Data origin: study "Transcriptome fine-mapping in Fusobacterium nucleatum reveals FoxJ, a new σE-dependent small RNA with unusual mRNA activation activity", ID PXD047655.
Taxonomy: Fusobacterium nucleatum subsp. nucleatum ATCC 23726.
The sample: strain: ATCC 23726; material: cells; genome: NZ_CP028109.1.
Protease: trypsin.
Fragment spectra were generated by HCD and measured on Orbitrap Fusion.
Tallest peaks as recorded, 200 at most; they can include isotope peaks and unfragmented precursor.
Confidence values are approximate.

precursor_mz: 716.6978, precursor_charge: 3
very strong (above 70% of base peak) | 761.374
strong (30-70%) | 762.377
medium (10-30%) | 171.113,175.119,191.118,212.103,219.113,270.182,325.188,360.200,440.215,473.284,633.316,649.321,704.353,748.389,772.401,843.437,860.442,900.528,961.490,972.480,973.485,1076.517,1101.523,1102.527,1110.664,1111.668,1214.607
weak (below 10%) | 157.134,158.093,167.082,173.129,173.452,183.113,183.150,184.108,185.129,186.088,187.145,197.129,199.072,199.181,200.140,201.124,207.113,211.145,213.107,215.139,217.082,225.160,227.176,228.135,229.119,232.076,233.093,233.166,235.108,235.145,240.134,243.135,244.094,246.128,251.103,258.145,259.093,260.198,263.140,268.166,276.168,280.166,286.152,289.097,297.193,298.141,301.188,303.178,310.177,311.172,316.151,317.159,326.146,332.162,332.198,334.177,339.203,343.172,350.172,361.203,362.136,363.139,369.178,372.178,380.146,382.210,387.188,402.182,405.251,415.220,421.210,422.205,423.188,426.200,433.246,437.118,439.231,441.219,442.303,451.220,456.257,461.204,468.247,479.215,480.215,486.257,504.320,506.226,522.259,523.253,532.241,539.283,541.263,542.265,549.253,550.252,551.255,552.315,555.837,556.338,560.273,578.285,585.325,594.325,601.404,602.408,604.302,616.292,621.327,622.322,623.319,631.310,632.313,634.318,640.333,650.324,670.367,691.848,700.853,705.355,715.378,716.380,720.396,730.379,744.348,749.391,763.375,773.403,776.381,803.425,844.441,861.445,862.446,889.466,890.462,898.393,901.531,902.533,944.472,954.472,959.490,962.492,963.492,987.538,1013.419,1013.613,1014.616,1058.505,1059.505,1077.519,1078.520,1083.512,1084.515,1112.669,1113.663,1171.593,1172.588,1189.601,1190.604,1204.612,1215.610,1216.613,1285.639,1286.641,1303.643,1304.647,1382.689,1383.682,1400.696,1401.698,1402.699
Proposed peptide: VAVYSEVPNIDTVGAC[+57.0215]IGQR
Confidence: high
Other possibilities: none close
Elemental formula: C92H150N26O31S
Monoisotopic mass: 2147.0681 Da
Intensity explained: 59%
Protein: Transcription termination/antitermination protein NusA (nusA, D5RDJ3)
Protein's organism: Fusobacterium nucleatum
Residues whose order the peaks leave open: V1-A2, S5-E6
Peak labels: 761.37: y7, 762.38: y7 iso1, 212.10: internal PN, 1076.52: y10, 440.22: internal EVPN, 171.11: b2, 961.49: y9, 860.44: y8, 360.20: y3, 633.32: y5, 649.32: b6, 175.12: y1, 704.35: y6, 270.18: b3, 473.28: y4, 748.39: b7, 325.19: internal PNI, 763.38: y7 iso2, 201.12: internal TV, 962.49: y9 iso1, 1077.52: y10 iso1, 861.45: y8 iso1, 1400.70: y13, 479.22: internal VYSE, 173.13: internal TV-CO, 362.14: internal YSE-H2O, 380.15: internal YSE, 631.31: b6-H2O, 229.12: internal EV, 235.15: internal VY-CO, 1058.51: y10-H2O, 289.10: internal GAC[+57.0215], 316.15: internal SEV, 1189.60: y11, 217.08: internal SE, 334.18: internal AVY, 1401.70: y13 iso1, 705.36: y6 iso1, 1285.64: y12-H2O, 634.32: y5 iso1, 541.26: internal PNIDT, 650.32: b6 iso1, 251.10: internal YS, 433.25: b4, 311.17: internal VPN, 744.35: y7-NH3, 228.14: internal NI, 1078.52: y10 iso2, 691.85: y13-H2O(2+), 1382.69: y13-H2O, 1383.68: y13-NH3, 749.39: b7 iso1, 441.22: internal EVPN iso1, 1171.59: y11-H2O, 640.33: internal PNIDTV, 200.14: internal NI-CO, 233.09: internal YS-H2O, 621.33: a6, 963.49: y9 iso2, 183.11: internal TV-H2O, 298.14: internal SEV-H2O, 616.29: y5-NH3, 199.07: internal SE-H2O, 730.38: b7-H2O, 184.11: internal PN-CO, 405.25: a4, 1059.51: y10-H2O iso1, 1190.60: y11 iso1, 263.14: internal VY, 213.11: internal PN iso1, 258.15: internal TVG, 197.13: internal VP, 1303.64: y12, 1286.64: y12-H2O iso1, 1402.70: y13 iso2, 286.15: y2-NH3, 421.21: internal AVYS, 1172.59: y11-H2O iso1, 1304.65: y12 iso1, 343.17: y3-NH3, 862.45: y8 iso2, 361.20: y3 iso1, 632.31: b6-H2O iso1, 317.16: y5(2+), 332.16: internal VYS-H2O, 303.18: y2, 350.17: internal VYS, 363.14: internal YSE-H2O iso1, 232.08: internal AC[+57.0215], 700.85: y13(2+), 158.09: y1-NH3, 456.26: y4-NH3, 402.18: internal GAC[+57.0215]I, 959.49: b9, 720.40: a7, 944.47: y9-NH3, 240.13: internal TVG-H2O, 186.09: internal GQ, 480.22: internal VYSE iso1, 542.27: internal PNIDT iso1